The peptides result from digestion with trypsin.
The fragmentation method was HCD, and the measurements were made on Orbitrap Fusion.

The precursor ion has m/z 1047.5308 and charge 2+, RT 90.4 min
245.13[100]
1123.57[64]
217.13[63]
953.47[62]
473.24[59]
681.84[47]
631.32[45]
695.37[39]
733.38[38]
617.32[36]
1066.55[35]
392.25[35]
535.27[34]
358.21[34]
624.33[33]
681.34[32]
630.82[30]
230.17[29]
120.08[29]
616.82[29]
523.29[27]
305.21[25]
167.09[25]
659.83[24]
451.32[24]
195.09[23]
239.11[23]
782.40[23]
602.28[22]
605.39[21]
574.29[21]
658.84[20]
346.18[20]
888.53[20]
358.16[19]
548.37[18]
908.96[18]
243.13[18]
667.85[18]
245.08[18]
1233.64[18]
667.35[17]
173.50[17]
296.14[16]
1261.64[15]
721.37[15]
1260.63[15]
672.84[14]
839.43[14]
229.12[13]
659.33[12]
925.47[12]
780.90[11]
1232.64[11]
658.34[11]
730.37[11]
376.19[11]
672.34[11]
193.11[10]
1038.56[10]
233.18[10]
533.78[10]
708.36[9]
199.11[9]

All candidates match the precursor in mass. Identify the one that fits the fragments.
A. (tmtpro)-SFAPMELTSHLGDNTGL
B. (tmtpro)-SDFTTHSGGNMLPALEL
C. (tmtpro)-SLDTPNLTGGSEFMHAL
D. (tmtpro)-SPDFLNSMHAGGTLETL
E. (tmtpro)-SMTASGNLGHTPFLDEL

E, sequence (tmtpro)-SMTASGNLGHTPFLDEL.

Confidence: almost certain, 99%
Labelled peaks: 120.08 = imm(F) | 243.13 = y2-H2O+ | 296.14 = internal-GHT | 305.21 = whole tag | 346.18 = internal-TPF | 358.16 = y3-H2O+ | 358.21 = internal-PFL | 376.19 = internal-FLD | 392.25 = b1+ | 473.24 = internal-PFLD | 523.29 = b2+ | 602.28 = internal-PFLDE | 624.33 = b3+ | 630.82 = b10++ | 631.32 = b10++ 13C | 672.34 = b11-H2O++ | 672.84 = b11-H2O++ 13C | 681.34 = b11++ | 681.84 = b11++ 13C | 695.37 = b4+ | 733.38 = y6+ | 782.40 = b5+ | 839.43 = b6+ | 925.47 = a7+ | 953.47 = b7+ | 1038.56 = a8+ | 1066.55 = b8+ | 1123.57 = b9+ | 1232.64 = a10+ | 1260.63 = b10+ | 1261.64 = b10+ 13C